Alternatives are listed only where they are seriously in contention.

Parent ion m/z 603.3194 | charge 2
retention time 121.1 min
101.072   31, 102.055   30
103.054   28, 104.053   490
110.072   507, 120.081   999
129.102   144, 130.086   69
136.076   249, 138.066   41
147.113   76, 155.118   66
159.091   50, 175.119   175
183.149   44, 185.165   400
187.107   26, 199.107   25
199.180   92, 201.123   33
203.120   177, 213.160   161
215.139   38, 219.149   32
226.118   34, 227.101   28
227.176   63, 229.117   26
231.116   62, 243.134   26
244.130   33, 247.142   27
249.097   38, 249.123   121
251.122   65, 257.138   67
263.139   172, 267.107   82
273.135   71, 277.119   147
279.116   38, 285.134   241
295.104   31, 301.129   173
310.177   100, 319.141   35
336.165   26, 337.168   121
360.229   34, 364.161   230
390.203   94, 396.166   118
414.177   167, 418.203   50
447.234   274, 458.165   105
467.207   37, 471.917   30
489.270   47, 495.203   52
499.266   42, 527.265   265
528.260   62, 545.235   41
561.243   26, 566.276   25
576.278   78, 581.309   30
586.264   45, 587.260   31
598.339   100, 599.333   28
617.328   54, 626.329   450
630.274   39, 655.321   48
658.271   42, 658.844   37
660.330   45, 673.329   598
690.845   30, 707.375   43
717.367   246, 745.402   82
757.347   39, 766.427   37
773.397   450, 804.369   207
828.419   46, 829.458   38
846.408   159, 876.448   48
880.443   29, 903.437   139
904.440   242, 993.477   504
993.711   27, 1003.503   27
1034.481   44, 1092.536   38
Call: LVFELWQDR [very strong, 99%]
Modified residues: none
Formula: C57H84N14O15
Monoisotopic mass: 1204.6241 Da
Precursor mass error: +0.2 ppm
Share of listed intensity explained: 26%
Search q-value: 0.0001
Protein's organism: Mus musculus
Observed mass: 1204.624 Da
Order not shown by the fragments: L5-W6, Q7-D8
Assigned peaks: 101.07 Q immonium | 102.06 E immonium | 120.08 F immonium | 159.09 W immonium | 175.12 y1+ | 185.17 a2+ | 213.16 b2+ | 360.23 b3+ | 390.20 internal-FEL | 418.20 y3+ | 489.27 b4+ | 587.26 y4-NH3+ | 717.37 y5+ | 846.41 y6+ | 993.48 y7+ | 1092.54 y8+
Another precursor seems to contribute: HFELVFMVMPEHYK [z=3] - 147.11 y1+ | 285.13 b2+ | 310.18 y2+ | 414.18 b3+ | 447.23 y3+ | 527.27 b4+ | 576.28 y4+ | 626.33 b5+ | 673.33 y5+ | 773.40 b6+ | 804.37 y6+ | 903.44 y7+ | 904.44 b7+ | 1003.50 b8+ | 1034.48 y8+

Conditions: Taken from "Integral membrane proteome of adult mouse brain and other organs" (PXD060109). The biological material was derived from Mus musculus. The proteins had been digested by trypsin.